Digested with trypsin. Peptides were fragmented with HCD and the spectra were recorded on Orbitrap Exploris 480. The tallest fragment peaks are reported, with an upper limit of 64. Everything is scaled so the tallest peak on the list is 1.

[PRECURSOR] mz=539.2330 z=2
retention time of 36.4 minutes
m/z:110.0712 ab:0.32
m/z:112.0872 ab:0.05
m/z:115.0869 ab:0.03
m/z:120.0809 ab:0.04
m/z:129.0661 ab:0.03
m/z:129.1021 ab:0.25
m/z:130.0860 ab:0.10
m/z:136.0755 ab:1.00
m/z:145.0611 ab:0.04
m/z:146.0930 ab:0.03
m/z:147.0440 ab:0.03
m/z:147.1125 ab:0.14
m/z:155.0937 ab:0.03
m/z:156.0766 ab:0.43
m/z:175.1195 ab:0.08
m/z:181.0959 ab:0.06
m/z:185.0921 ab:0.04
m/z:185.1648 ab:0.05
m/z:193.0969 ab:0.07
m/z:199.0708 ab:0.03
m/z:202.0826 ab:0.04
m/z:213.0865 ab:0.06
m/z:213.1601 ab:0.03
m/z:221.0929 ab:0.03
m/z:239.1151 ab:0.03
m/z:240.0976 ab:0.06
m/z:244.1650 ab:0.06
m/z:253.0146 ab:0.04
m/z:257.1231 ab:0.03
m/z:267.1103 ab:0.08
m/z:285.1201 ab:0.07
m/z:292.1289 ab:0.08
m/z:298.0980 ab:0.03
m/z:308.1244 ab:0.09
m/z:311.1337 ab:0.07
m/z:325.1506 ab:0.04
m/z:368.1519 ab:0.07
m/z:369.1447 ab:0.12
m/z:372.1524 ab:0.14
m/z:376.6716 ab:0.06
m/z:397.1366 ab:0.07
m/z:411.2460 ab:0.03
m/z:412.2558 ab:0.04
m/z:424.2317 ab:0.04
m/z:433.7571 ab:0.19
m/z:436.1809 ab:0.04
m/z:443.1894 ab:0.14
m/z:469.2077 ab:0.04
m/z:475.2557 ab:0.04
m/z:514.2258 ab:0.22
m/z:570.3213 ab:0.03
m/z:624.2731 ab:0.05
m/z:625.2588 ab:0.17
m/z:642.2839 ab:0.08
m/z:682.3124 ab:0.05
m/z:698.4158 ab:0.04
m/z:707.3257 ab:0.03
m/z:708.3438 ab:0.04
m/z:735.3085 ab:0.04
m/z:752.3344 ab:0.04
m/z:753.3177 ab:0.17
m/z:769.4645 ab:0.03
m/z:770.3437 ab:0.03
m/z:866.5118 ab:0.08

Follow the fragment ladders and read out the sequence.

Precursor record: m/z 539.2330 | charge 2+ | neutral mass 1076.451 Da.

With water plus a proton (19.018) as the starting point, the y ladder from the C-terminus reads:
y1 156.0766: +137.0588 = H
y2 285.1201: +129.0435 = E
y3 372.1524: +87.0323 = S
y4 443.1894: +71.0370 = A
y5 514.2258: +71.0364 = A
y6 642.2839: +128.0581 = Q
y7 770.3437: +128.0598 = Q
Remaining mass between the last y ion and MH+: 307.12 = maybe C(+57.02) + F; order not shown

For the b series, read from the N-terminus and start from a proton (1.007):
b2 145.0611: +144.0538 = maybe G + S; order not shown
b3 308.1244: +163.0633 = Y
b4 436.1809: +128.0565 = Q

These singly charged ions give only part of the sequence: [144.0538 Da]YQQAASEH.

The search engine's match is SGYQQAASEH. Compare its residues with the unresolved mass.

- SG: calculated 144.053, observed 144.0538
Its calculated mass is 1076.452 Da, and the precursor gives 1076.451.

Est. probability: 99%
Explained peaks:
| m/z | ion |
|---|---|
| 110.0712 | immonium H |
| 136.0755 | immonium Y |
| 145.0611 | b2 |
| 156.0766 | y1 |
| 193.0969 | int GY-CO |
| 221.0929 | int GY |
| 257.1231 | int QQ |
| 267.1103 | y2-H2O |
| 285.1201 | y2 |
| 292.1289 | int YQ |
| 308.1244 | b3 |
| 372.1524 | y3 |
| 376.6716 | y7-H2O++ |
| 436.1809 | b4 |
| 443.1894 | y4 |
| 514.2258 | y5 |
| 624.2731 | y6-H2O |
| 625.2588 | y6-NH3 |
| 642.2839 | y6 |
| 752.3344 | y7-H2O |
| 753.3177 | y7-NH3 |
| 770.3437 | y7 |